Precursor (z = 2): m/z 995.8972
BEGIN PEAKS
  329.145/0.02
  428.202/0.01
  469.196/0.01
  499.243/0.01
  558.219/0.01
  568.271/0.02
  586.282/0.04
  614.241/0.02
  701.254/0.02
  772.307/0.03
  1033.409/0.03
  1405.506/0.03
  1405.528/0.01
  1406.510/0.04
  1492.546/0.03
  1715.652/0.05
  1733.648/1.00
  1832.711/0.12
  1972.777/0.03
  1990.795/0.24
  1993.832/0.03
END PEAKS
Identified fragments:
- int PGSS, 329.15
- b6, 499.24
- b7-H2O, 568.27
- b7, 586.28
- y4, 614.24
- y6, 772.31
- y9, 1033.41
- y12, 1405.53
- y13, 1492.55
- y16-H2O, 1715.65
- y16, 1733.65
- y17, 1832.71
- parent, 1990.80
Best match: GTVPGSSPC[Carbamidomethyl]DSSSGTC[Carbamidomethyl]FC[Carbamidomethyl]K (90%)
Formula: C78H123N23O32S3; Share of listed intensity explained: 90%; Bonds covered: 7 of 18; Protein: Laminin subunit beta-2 (Lamb2, Q61292); Residues: 479-497; Organism: Mus musculus; Measured neutral mass: 1989.780 Da

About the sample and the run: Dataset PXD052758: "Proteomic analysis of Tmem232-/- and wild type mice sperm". Sample: Mus musculus. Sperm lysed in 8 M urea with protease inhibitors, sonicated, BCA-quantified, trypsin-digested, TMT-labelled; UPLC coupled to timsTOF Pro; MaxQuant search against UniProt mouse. Sample details: material: sperm from caudal epididymis; time: 8 weeks old; multiplexed genotypes: Tmem232 knockout and wild type. Proteins were proteolysed with trypsin. MS/MS acquired on timsTOF Pro. Where isotope peaks gave a fragment's charge, it was converted to its singly charged m/z.